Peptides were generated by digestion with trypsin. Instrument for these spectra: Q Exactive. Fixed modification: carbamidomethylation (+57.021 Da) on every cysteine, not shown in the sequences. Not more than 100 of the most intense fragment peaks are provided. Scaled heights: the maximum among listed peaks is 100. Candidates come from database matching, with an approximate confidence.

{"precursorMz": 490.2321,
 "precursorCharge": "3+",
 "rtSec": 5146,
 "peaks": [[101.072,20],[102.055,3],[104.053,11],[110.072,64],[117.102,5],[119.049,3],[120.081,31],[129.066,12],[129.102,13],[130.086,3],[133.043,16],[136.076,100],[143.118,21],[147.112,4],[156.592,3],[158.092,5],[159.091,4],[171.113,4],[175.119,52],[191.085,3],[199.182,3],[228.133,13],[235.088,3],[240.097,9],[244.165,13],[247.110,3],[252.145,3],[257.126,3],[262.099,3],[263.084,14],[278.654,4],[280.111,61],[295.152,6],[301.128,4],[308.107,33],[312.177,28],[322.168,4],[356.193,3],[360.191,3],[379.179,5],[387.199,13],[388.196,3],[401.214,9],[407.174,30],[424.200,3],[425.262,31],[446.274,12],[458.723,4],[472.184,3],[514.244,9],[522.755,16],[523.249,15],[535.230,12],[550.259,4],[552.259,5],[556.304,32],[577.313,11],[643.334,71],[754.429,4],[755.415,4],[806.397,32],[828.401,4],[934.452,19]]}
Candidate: CFVQQYSMIHR (prob. 0.99)
Elemental formula: C64H97N19O17S2
Calculated mass: 1467.6751 Da
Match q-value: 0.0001
Fragment assignments: 101.07: Q immonium; 104.05: M immonium; 110.07: H immonium; 120.08: F immonium; 133.04: a1; 136.08: Y immonium; 156.59: y2^2; 158.09: y1-NH3; 175.12: y1; 228.13: int. VQ; 257.13: int. QQ; 278.65: y4^2; 280.11: a2; 295.15: y2-NH3; 308.11: b2; 312.18: y2; 322.17: y5^2; 356.19: int. VQQ; 379.18: a3; 407.17: b3; 425.26: y3; 458.72: y7-H2O^2; 522.76: y8-H2O^2; 523.25: y8-NH3^2; 535.23: b4; 556.30: y4; 643.33: y5; 806.40: y6; 934.45: y7